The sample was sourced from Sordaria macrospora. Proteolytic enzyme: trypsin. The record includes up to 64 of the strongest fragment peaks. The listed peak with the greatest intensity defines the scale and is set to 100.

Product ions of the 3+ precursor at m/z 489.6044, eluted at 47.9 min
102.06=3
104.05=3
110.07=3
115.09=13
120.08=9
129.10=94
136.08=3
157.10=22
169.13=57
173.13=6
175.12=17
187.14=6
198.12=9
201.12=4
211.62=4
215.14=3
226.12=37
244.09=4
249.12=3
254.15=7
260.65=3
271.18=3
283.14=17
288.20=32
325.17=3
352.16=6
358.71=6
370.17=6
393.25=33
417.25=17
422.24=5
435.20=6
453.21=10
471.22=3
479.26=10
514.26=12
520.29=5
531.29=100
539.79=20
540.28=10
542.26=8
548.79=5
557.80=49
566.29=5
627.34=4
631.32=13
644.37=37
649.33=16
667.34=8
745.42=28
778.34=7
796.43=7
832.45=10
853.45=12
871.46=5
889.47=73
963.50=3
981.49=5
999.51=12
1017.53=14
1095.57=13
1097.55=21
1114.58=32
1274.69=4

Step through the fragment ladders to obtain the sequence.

Charge 3+ and m/z 489.6044 put the neutral mass of the precursor at 1465.791 Da.

Start at 19.018 (water plus a proton) and follow the y series from the C-terminus:
y1 175.12: +156.10 = R
y2 288.20: +113.08 = L/I
y3 417.25: +129.05 = E
y4 531.29: +114.04 = N
y5 644.37: +113.08 = L/I
y6 745.42: +101.05 = T
y7 832.45: +87.03 = S
y8 889.47: +57.02 = G
y9 1017.53: +128.06 = Q
y10 1114.58: +97.05 = P
MH+ - last y ion: 352.22 = an unresolved gap

b fragments, read from the N-terminus, starting with one proton (1.007):
b? 157.10: +156.09 = possibly R, or G + V (order not shown)
b? 254.15: +97.05 = P

Joining the ladders at b 254.15 and y 1114.58: 99.08 = V

These singly charged ions give only part of the sequence: (156.09 Da)PVPQGSTLNELR. Each L may be isoleucine.

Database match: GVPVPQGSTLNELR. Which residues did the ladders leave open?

The gap of 156.09 is GV, calculated 156.090.
The whole peptide comes to 1465.789 Da, against 1465.791 measured.

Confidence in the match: confident, 99%
Ions assigned: y4 = 531.29 | a2 = 129.10 | y8 = 889.47 | y10(2+) = 557.80 | y5 = 644.37 | PQ internal = 226.12 | VPVP internal = 393.25 | y2 = 288.20 | y10 = 1114.58 | y6 = 745.42 | b2 = 157.10 | y10-NH3 = 1097.55 | y1 = 175.12 | y3 = 417.25 | PQG internal = 283.14 | y9 = 1017.53 | y4-NH3 = 514.26 | y7 = 832.45 | PVPQG internal = 479.26 | PQ-CO internal = 198.12 | b3 = 254.15 | TL-CO internal = 187.14 | PQGS internal = 370.17 | PVPQGS internal = 566.29 | PVPQ internal = 422.24 | y10-H2O(2+) = 548.79 | y8-H2O = 871.46 | y5-NH3 = 627.34 | NE internal = 244.09 | y2-NH3 = 271.18 | imm E = 102.06 | TL internal = 215.14 | PQGST internal = 471.22